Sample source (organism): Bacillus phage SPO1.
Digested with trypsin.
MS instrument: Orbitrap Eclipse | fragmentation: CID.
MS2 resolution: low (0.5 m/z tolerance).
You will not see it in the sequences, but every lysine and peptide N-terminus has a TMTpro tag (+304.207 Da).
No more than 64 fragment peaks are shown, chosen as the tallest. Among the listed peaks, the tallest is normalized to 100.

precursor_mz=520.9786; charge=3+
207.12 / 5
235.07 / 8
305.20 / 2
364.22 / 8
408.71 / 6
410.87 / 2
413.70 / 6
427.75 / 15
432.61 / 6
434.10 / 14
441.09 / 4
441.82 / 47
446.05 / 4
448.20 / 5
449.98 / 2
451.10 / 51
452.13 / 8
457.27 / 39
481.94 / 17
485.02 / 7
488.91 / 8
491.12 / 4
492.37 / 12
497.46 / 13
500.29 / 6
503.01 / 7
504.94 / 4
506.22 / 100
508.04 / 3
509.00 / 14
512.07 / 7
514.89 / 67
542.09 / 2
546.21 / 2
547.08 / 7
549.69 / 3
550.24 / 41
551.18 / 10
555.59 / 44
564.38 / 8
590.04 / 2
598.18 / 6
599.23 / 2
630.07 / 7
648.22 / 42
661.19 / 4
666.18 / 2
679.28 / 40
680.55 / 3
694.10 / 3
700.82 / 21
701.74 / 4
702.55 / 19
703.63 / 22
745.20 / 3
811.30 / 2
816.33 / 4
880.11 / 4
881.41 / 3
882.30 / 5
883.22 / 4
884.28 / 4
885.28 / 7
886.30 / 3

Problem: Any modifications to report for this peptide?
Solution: No modifications to list.

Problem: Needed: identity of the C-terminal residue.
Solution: That is lysine (K).

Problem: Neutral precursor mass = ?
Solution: Subtract 1.00728 from the m/z and multiply the result by 3: 1559.914 Da.

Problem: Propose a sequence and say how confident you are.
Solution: ELTPHEVK
Estimated confidence: almost certain, 99%

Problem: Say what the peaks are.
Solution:
m/z 451.10: y1
m/z 550.24: y2
m/z 679.28: y3
m/z 816.33: y4
m/z 408.71: y4^2
m/z 457.27: y5^2
m/z 564.38: y7^2
m/z 434.10: b1
m/z 648.22: b3
m/z 882.30: b5
m/z 441.82: b5^2
m/z 506.22: b6^2
m/z 555.59: b7^2
m/z 514.89: precursor-H2O^3
m/z 452.13: y1 13C
m/z 551.18: y2 13C

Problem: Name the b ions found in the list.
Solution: b1, b3, b5, b6 and b7.

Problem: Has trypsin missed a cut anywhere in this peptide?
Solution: It has none.

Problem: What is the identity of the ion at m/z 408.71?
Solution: That peak, m/z 408.71, is y4^2: the last 4 residues (HEVK), charge 2+.